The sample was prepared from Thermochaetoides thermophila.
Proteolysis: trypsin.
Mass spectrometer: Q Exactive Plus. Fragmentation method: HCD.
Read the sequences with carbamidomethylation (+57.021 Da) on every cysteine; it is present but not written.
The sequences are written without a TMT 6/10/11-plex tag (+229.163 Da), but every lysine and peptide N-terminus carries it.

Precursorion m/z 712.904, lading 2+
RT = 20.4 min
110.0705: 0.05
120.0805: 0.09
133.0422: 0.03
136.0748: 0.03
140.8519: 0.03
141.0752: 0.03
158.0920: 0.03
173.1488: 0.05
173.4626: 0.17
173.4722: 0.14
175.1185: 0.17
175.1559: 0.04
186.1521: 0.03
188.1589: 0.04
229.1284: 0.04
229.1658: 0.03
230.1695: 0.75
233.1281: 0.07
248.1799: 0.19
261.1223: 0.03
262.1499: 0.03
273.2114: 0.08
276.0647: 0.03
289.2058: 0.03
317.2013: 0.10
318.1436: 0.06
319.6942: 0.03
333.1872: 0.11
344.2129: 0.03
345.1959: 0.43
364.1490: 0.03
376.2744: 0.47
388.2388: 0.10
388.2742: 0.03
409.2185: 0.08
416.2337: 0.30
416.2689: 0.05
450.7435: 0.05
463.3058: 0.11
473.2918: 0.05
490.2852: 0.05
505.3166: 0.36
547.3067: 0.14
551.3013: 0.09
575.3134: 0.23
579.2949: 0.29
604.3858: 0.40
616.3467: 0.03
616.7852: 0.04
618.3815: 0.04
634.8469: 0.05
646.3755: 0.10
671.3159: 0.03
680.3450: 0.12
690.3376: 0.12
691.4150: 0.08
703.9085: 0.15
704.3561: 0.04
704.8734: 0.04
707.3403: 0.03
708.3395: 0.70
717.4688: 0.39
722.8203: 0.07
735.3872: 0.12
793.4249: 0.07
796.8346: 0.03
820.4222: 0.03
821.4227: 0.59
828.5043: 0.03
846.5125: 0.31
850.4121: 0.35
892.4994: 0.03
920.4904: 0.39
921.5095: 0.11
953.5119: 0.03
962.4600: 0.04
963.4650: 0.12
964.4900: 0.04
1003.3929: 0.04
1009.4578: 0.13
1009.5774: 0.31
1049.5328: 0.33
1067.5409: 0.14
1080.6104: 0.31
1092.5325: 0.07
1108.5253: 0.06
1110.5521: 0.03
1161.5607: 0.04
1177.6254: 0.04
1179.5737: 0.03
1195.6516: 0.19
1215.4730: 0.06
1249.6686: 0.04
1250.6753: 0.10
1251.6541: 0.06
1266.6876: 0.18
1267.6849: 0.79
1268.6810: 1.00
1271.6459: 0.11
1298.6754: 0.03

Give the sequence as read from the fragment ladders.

For the precursor at m/z 712.904 in charge state 2+, the neutral mass is 1423.793 Da.

y ions read from the C-terminal end; the starting point is water plus a proton (19.018):
y1 376.2744: +357.2566 = K(+229.16)
y2 505.3166: +129.0422 = E
y3 604.3858: +99.0692 = V
y4 717.4688: +113.0830 = L/I
y5 846.5125: +129.0437 = E
y6 1009.5774: +163.0649 = Y
y7 1080.6104: +71.0330 = A
MH+ exceeds the last y ion by 344.19, corresponding to D with the terminal +229.16

b ions read from the N-terminal end; the starting point is a proton (1.007):
b1 345.1959: +344.1886 = D with the terminal +229.16
b2 416.2337: +71.0378 = A
b3 579.2949: +163.0612 = Y
b4 708.3395: +129.0446 = E
b5 821.4227: +113.0832 = L/I
b6 920.4904: +99.0677 = V
b7 1049.5328: +129.0424 = E
Mass difference, last b ion to MH+ minus H2O: 357.26 = K(+229.16)

DAYEIVEK, calculated mass 1423.796 Da, is the peptide that was matched. Telling L from I takes more than these masses.

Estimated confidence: 99%
Peak identities: 230.1695 is tag ion, 708.3395 is b4, 821.4227 is b5, 376.2744 is y1, 345.1959 is b1, 604.3858 is y3, 920.4904 is b6, 717.4688 is y4, 505.3166 is y2, 1049.5328 is b7, 846.5125 is y5, 1009.5774 is y6, 1080.6104 is y7, 416.2337 is b2, 579.2949 is b3, 680.3450 is a4, 388.2388 is a2, 317.2013 is a1, 551.3013 is a3, 793.4249 is a5, 136.0748 is immonium Y, 828.5043 is y5-H2O, 364.1490 is internal AYE, 892.4994 is a6
Probable co-eluting peptide: SVGFDDIESAR, 2+, precursor 712.86. Ions: 175.1185 is y1, 333.1872 is y3, 416.2689 is b2, 473.2918 is b3, 575.3134 is y5, 690.3376 is y6, 735.3872 is b5, 850.4121 is b6, 1009.4578 is y9, 1092.5325 is b8, 1108.5253 is y10, 1179.5737 is b9